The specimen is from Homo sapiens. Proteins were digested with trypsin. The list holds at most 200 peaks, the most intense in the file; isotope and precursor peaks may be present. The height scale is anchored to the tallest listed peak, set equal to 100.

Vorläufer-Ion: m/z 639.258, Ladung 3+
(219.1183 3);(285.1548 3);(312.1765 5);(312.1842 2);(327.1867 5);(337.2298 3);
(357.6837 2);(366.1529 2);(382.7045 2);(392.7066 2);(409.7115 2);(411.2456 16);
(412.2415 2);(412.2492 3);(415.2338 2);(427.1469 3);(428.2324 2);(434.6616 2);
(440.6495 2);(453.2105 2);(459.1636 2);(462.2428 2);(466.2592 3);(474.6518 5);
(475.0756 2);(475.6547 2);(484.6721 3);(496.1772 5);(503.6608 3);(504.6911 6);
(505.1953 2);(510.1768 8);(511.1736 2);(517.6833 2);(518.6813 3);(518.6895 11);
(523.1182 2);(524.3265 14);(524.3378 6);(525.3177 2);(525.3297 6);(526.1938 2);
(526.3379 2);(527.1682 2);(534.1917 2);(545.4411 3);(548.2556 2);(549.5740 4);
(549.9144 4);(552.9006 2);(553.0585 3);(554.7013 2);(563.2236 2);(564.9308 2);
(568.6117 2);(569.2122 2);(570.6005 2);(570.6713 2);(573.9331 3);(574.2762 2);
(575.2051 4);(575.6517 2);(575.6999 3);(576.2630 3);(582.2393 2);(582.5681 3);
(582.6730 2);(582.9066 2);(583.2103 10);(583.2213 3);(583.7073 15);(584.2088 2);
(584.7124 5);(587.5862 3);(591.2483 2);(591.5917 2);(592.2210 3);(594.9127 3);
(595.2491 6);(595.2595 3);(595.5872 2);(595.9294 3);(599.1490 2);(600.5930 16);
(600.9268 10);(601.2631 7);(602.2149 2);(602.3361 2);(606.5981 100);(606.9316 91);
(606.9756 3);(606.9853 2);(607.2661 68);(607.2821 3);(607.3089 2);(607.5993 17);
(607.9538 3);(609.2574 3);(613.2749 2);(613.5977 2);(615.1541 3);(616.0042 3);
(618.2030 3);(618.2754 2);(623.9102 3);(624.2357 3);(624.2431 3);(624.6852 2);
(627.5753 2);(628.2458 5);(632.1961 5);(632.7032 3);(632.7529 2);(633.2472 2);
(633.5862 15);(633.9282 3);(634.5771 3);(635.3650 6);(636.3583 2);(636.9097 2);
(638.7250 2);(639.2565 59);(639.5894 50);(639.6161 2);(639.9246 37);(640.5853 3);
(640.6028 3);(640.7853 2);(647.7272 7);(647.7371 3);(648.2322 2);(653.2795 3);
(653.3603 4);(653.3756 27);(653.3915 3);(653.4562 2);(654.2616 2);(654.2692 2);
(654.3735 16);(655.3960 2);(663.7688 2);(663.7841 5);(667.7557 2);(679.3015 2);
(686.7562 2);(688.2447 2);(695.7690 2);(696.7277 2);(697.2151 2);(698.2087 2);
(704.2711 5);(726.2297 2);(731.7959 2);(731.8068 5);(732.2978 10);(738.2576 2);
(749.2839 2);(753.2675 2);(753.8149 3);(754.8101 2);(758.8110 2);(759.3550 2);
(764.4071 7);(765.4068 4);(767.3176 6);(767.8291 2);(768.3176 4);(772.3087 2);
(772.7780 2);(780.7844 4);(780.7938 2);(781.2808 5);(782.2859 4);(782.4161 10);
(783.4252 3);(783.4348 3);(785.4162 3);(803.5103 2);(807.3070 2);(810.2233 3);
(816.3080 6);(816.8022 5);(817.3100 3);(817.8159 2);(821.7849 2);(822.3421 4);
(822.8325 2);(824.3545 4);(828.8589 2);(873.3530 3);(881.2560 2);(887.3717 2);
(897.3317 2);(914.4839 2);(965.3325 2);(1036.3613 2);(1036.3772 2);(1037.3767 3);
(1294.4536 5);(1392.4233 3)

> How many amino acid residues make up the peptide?
Peptide length = 15 residues.

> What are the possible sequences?
GNLAHC(cam)Y(ph)S(ph)AEELVHR
Assignment confidence: 0.99
Other possibilities: none in contention

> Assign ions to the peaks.
606.5981 -> precursor-98(3+), 606.9316 -> precursor-98(3+) 13C, 607.2661 -> precursor-98(3+) 13C2, 639.2565 -> precursor(3+), 639.5894 -> precursor(3+) 13C, 639.9246 -> precursor(3+) 13C2, 653.3756 -> y5, 607.5993 -> precursor-98(3+) 13C3, 411.2456 -> y3, 633.5862 -> precursor-17(3+), 524.3265 -> y4, 518.6895 -> b9-98(2+), 583.2103 -> b10-98(2+), 782.4161 -> y6, 647.7272 -> b11-98(2+), 764.4071 -> y6-18, 767.3176 -> y12-98(2+), 635.3650 -> y5-18, 816.3080 -> y12(2+), 525.3297 -> y4 13C, 1294.4536 -> b11-98, 781.2808 -> y11(2+) 13C, 312.1765 -> y2, 632.1961 -> b10(2+), 704.2711 -> b12-98(2+), 816.8022 -> y12(2+) 13C, 327.1867 -> y5(2+), 822.3421 -> b14-98(2+), 765.4068 -> y6-18 13C, 780.7844 -> y11(2+), 412.2492 -> y3 13C, 632.7032 -> b10(2+) 13C, 285.1548 -> b3, 817.3100 -> y12(2+) 13C2, 653.2795 -> b6, 753.8149 -> b13-98(2+), 783.4252 -> y6 13C, 1392.4233 -> b11, 807.3070 -> y12-18(2+), 753.2675 -> b12(2+), 633.2472 -> precursor-18(3+), 526.3379 -> y4 13C2, 382.7045 -> y6-18(2+), 817.8159 -> y12(2+) 13C3, 731.7959 -> y11-98(2+), 696.7277 -> b11(2+), 965.3325 -> b8-98, 1036.3613 -> b9-98, 648.2322 -> b11-98(2+) 13C

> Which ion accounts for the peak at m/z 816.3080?
The ion y12(2+) accounts for m/z 816.3080: the last 12 residues (AHCYSAEELVHR), charge 2+.

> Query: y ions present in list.
y2, y3, y4, y5, y6, y11 and y12.

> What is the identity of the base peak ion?
For m/z 606.5981, the assignment is precursor-98(3+): the whole peptide after loss of phosphoric acid.

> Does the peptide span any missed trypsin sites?
Missed cleavages: none.